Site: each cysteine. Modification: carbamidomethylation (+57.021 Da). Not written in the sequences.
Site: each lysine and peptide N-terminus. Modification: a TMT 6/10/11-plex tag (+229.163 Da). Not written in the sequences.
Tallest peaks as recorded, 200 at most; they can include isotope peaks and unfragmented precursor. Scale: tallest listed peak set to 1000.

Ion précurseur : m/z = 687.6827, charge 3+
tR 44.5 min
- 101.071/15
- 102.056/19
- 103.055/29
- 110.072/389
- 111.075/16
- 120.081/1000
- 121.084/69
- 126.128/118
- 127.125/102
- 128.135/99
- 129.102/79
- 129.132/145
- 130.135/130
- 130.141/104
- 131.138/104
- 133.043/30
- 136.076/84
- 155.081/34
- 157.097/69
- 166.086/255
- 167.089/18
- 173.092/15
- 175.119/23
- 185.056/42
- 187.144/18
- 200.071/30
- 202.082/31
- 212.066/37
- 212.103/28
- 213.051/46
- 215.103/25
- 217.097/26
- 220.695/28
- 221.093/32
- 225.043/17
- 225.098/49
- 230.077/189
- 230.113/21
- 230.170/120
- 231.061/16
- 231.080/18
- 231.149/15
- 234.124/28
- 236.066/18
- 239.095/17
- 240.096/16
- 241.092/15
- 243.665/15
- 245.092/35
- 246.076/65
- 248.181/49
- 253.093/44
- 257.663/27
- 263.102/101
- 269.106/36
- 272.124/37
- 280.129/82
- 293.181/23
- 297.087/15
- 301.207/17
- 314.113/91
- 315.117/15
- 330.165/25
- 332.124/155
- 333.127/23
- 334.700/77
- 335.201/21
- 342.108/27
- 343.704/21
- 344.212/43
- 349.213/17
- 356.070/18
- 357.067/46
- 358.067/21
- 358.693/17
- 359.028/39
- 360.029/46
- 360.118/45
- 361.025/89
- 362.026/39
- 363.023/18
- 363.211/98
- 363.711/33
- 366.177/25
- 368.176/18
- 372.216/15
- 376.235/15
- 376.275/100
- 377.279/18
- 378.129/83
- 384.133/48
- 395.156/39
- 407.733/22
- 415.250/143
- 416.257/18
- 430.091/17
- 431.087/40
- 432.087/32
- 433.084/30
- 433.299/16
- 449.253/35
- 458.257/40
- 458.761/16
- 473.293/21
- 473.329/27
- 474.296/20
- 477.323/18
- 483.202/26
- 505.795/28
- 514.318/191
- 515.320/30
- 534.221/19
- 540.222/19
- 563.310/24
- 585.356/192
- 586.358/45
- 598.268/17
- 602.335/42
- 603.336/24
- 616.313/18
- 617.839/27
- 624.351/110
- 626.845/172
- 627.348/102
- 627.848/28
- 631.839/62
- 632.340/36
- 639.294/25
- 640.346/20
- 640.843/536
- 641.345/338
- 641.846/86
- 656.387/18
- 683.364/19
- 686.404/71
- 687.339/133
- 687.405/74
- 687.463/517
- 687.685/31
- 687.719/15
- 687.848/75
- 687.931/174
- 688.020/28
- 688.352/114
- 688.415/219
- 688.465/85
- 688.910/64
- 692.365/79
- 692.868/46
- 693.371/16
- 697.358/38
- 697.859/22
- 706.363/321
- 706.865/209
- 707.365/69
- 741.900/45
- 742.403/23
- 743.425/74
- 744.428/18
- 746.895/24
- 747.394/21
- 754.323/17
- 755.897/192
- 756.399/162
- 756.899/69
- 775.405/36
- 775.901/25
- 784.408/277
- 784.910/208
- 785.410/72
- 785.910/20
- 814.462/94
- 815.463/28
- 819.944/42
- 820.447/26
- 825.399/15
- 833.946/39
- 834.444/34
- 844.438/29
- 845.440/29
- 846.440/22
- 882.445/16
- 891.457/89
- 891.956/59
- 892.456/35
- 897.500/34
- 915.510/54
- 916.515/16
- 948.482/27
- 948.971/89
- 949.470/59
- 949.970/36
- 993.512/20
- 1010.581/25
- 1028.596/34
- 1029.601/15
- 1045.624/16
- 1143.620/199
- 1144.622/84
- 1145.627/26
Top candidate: NAVATGATIDHMVGVDNF, secure
PTMs: only the fixed ones | Monoisotopic mass: 2060.0200 Da | Precursor error: +3.0 ppm | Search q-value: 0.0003 | Precursor neutral mass: 2060.026 Da | Order not fixed by the main ion series: T5-G6
Assignments: 110.072 Imm-H, 111.075 Imm-H isotope, 120.081 Imm-F, 121.084 Imm-F isotope, 126.128 tag reporter, 127.125 tag reporter, 128.135 tag reporter, 129.102 int(VG-CO), 129.132 tag reporter, 130.135 tag reporter, 130.141 tag reporter, 131.138 tag reporter, 155.081 int(AT-H2O), 157.097 int(VG), 166.086 y1, 167.089 y1 isotope, 173.092 int(AT), 202.082 int(DN-CO), 212.103 int(ATG-H2O), 215.103 int(VD), 225.098 int(DH-CO), 230.077 int(DN), 230.113 int(ATG), 230.170 intact tag, 253.093 int(DH), 263.102 y2-NH3, 269.106 int(HM), 272.124 int(GVD), 280.129 y2, 330.165 int(TID), 344.212 b1, 366.177 int(IDH), 368.176 int(HMV), 378.129 y3-NH3, 384.133 int(DHM), 395.156 y3, 415.250 b2, 416.257 b2 isotope, 483.202 int(DHMV), 514.318 b3, 515.320 b3 isotope, 534.221 y5-NH3, 585.356 b4, 586.358 b4 isotope, 631.839 b11-H2O^2, 632.340 b11-H2O^2 isotope, 640.843 b11^2, 641.345 b11^2 isotope, 641.846 b11^2 2nd isotope, 687.685 precursor^3, 697.358 b12-H2O^2, 697.859 b12-H2O^2 isotope, 706.363 b12^2, 706.865 b12^2 isotope, 707.365 b12^2 2nd isotope, 743.425 b6, 744.428 b6 isotope, 746.895 b13-H2O^2, 747.394 b13-H2O^2 isotope, 755.897 b13^2, 756.399 b13^2 isotope, 756.899 b13^2 2nd isotope, 775.405 b14-H2O^2, 775.901 b14-H2O^2 isotope, 784.408 b14^2, 784.910 b14^2 isotope, 785.410 b14^2 2nd isotope, 785.910 b14^2 3rd isotope, 814.462 b7, 815.463 b7 isotope, 833.946 b15^2, 834.444 b15^2 isotope, 882.445 b16-H2O^2, 891.457 b16^2, 891.956 b16^2 isotope, 892.456 b16^2 2nd isotope, 897.500 b8-H2O, 915.510 b8, 916.515 b8 isotope, 948.482 b17^2, 1010.581 b9-H2O, 1028.596 b9, 1029.601 b9 isotope, 1143.620 b10, 1144.622 b10 isotope, 1145.627 b10 2nd isotope

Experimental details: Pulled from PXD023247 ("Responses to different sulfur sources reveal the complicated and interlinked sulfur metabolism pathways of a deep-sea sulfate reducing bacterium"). The sample material stems from Oceanidesulfovibrio marinus. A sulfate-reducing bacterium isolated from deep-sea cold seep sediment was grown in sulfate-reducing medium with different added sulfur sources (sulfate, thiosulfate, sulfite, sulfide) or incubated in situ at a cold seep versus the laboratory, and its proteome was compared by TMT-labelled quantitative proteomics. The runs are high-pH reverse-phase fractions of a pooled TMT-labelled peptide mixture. Experimental condition: run type: fraction series; strain: CS1; material: cells. Digest: trypsin. Spectra from Q Exactive Plus, fragmentation method HCD.